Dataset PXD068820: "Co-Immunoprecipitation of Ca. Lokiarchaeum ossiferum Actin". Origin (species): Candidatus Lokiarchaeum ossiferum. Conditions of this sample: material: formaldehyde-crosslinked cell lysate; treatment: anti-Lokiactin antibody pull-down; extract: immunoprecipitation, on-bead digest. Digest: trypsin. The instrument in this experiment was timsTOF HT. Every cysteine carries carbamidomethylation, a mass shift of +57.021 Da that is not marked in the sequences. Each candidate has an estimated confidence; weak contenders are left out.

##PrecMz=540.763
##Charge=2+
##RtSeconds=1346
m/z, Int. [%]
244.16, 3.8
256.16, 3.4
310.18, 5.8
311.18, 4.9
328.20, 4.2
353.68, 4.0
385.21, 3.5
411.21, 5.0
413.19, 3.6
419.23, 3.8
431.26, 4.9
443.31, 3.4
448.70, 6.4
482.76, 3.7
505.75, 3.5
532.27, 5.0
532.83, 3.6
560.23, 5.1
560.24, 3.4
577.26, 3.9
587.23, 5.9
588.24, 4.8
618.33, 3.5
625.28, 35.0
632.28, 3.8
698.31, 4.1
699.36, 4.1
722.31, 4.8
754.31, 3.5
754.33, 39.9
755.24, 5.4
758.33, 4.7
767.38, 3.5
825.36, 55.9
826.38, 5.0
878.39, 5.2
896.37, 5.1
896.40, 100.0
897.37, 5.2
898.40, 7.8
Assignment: ALAAEGEEYK
Est. probability: 0.99
Formula: C47H73N11O18
Intensity explained: 65%
Backbone bonds with an ion: 5 of 9
Source protein: H(2):CoB-CoM heterodisulfide,ferredoxin reductase subunit B (NEF87_001640, A0ABY6HPB2)
Residues: 247-256
Identified fragments: 310.18 y2; 385.21 int(LAAE); 413.19 y7^2; 448.70 y8^2; 625.28 y5; 754.33 y6; 825.36 y7; 878.39 y8-18; 896.40 y8